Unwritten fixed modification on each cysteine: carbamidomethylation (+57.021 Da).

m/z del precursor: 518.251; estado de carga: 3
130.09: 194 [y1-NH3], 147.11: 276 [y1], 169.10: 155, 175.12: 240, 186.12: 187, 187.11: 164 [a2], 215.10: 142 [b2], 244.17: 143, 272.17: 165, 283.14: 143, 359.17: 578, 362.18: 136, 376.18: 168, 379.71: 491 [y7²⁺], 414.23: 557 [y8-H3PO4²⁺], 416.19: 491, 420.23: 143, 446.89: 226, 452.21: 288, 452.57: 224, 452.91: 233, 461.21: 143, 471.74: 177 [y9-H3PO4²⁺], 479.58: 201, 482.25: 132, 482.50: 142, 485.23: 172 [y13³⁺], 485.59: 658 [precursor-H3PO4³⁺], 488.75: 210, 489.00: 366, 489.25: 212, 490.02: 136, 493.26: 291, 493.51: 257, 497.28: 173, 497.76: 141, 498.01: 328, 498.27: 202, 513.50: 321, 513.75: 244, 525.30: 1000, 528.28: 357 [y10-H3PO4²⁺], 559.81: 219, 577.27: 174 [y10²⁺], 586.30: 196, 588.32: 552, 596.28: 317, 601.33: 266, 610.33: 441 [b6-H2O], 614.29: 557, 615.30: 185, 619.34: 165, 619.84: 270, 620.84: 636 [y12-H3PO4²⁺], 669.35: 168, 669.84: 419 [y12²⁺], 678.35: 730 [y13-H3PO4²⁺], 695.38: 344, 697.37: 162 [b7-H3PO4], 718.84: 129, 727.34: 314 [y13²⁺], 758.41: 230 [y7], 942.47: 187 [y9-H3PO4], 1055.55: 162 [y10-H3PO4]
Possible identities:
  VDGKLDS[Phospho]PSRSPSK, almost certain
Monoisotopic mass: 1551.7294 Da | Backbone bonds with an ion: 5 of 13 | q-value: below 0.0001 | Protein: Phospholipid transfer protein C2CD2L (C2cd2l, Q80X80) | Protein positions: 458-471

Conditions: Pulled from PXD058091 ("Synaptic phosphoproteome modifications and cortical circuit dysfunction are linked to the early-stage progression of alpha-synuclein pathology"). Sample source (organism): Mus musculus. Recorded for this sample: strain: C57; material: sensorimotor cortex homogenate; treatment: monomeric alpha-synuclein (control); time: 3 months post-injection; extract: phosphopeptide enrichment (PolyMAC). For digestion, trypsin was used. MS/MS on Orbitrap Fusion Lumos, fragmentation by HCD.